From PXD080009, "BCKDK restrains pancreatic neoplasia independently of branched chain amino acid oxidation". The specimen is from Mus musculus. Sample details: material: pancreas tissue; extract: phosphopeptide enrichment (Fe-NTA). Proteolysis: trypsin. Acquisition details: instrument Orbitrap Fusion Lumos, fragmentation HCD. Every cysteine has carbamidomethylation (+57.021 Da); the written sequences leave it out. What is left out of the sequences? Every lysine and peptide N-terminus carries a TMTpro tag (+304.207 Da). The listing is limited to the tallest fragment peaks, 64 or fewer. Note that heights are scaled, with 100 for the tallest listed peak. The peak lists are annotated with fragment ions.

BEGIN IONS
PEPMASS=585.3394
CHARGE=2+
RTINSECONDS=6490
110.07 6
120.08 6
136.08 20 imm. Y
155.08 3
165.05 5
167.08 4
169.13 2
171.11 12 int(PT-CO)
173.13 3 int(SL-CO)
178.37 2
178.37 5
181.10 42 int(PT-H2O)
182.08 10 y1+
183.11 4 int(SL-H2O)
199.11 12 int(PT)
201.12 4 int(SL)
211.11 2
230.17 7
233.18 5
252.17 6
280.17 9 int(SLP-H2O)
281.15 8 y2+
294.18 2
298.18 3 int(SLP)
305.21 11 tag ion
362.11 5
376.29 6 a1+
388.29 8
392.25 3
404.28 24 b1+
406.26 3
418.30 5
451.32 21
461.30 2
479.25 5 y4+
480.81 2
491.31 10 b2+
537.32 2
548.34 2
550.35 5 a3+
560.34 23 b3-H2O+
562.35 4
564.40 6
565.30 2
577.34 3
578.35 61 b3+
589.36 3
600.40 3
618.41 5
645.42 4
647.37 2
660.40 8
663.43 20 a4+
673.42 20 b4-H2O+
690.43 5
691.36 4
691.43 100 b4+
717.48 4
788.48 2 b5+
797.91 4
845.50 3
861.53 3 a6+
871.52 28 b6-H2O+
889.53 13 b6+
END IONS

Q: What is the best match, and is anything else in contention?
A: VSSLPTVY (prob. 99%)

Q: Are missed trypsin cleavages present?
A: No.

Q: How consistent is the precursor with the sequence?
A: The theoretical m/z is 585.3405, which gives an error of -1.9 ppm.

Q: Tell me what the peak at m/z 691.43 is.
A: m/z 691.43: b4+, the first 4 residues (VSSL), charge 1+.

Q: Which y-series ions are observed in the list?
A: y1, y2 and y4.